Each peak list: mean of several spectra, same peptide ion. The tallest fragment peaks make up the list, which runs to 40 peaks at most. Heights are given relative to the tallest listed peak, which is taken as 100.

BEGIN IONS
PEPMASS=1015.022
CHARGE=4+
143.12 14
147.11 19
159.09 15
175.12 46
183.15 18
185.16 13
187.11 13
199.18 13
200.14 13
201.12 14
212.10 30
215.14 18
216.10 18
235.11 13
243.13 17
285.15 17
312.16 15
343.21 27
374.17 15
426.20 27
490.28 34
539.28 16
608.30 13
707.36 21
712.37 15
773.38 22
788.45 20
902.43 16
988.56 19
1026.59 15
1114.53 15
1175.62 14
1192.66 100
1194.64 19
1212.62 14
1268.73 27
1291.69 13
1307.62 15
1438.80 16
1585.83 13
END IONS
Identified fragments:
1192.66,y10
212.10,b2
426.20,b4
707.36,b7-18
788.45,y14^2
147.11,y1
285.15,int. GNL
539.28,b5
712.37,y6
159.09,imm(W)
312.16,int. PDV
1175.62,y10-17
1291.69,y11
608.30,b6-18
Ranking:
  NPDVLSVGEGPGIATN[Deamidated]IGVALFDDEGNLVPINRPPANWK, 45%
  NPDVLSVGEGPGIATNIGVALFDDEGN[Deamidated]LVPINRPPANWK, 15%

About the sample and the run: The analysed material came from Escherichia coli. Spectra were acquired by HCD fragmentation.